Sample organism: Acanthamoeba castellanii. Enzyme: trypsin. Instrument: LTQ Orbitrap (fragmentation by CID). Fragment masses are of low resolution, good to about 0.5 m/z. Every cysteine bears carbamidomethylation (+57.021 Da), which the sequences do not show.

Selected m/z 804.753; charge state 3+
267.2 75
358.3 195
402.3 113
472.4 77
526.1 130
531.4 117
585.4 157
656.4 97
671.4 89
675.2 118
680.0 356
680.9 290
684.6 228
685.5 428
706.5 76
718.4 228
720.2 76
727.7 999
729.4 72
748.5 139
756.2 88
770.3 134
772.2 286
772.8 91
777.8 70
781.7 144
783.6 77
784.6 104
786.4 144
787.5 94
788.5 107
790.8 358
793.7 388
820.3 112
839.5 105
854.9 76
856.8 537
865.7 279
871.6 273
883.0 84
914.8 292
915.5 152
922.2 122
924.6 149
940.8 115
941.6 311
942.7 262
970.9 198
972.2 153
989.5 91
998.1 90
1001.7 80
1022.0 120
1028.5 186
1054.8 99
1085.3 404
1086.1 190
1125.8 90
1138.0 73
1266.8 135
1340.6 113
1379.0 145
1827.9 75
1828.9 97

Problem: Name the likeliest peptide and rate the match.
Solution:
- CQLDGDVLVEQTLASVVINNPK | very high

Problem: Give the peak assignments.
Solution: b13-H2O++ (727.7); b20++ (1085.3); b12++ (680.0); y9+ (941.6); b17++ (914.8); b14++ (772.2); y6+ (684.6); b18++ (970.9); y3+ (358.3); b19++ (1028.5); y5+ (585.4); y9-NH3+ (924.6); y12-NH3+ (1266.8); b7-H2O+ (770.3); b3+ (402.3); b12-H2O+ (1340.6); b7+ (788.5); y10+ (1054.8); b17+ 13C (1828.9); y4+ (472.4); y7+ (783.6); b17+ (1827.9)